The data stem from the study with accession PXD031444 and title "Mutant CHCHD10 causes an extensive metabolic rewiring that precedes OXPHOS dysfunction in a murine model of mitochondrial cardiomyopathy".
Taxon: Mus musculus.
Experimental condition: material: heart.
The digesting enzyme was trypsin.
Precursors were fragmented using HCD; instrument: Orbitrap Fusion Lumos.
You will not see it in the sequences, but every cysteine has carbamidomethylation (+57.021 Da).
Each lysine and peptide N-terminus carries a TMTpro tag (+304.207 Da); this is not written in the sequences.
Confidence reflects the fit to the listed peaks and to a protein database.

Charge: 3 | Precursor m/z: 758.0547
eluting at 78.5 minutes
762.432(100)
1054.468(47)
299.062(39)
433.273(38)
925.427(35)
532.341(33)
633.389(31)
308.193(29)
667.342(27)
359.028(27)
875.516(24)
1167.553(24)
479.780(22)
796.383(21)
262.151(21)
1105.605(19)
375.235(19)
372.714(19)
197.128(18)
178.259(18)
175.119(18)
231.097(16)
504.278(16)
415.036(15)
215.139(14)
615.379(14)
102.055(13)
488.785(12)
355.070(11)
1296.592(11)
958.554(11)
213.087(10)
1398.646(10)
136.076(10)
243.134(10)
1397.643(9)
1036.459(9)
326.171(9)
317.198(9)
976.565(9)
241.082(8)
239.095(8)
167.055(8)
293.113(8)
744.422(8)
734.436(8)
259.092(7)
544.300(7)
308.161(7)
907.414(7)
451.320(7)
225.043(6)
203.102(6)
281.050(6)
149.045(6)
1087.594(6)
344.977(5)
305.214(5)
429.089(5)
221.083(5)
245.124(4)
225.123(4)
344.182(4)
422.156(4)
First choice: QVTEITEIEEEYEISR (secure, 99%)
Modified residues: only the fixed ones | Formula: C92[13C]7H159N21[15N]2O37 | Calculated monoisotopic mass: 2271.1443 Da | Precursor error: -0.9 ppm | Bonds covered: 15 of 15 | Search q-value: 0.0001 | Source protein: Titin (Ttn, A2ASS6) | Protein's organism: Mus musculus | Measured neutral mass: 2271.142 Da | Order taken from the database: none
Interpreted peaks:
mz,ion
175.119,y1 +R
262.151,y2 +S
375.235,y3 +I
504.278,y4 +E
667.342,y5 +Y
796.383,y6 +E
925.427,y7 +E
1054.468,y8 +E
1167.553,y9 +I
1296.592,y10 +E
1397.643,y11 +T
433.273,b1 +Q
532.341,b2 +V
633.389,b3 +T
762.432,b4 +E
875.516,b5 +I
976.565,b6 +T
1105.605,b7 +E
245.124,y2-NH3
907.414,y7-H2O
1036.459,y8-H2O
615.379,b3-H2O
744.422,b4-H2O
958.554,b6-H2O
1087.594,b7-H2O
734.436,a4
197.128,int IT-H2O
203.102,int TE-CO
213.087,int TE-H2O
215.139,int IT
225.123,int EI-H2O
231.097,int TE
241.082,int EE-H2O
243.134,int EI
259.092,int EE
293.113,int EY
326.171,int TEI-H2O
344.182,int TEI
422.156,int EEY
102.055,E immonium
136.076,Y immonium
305.214,whole tag
1398.646,y11 M+1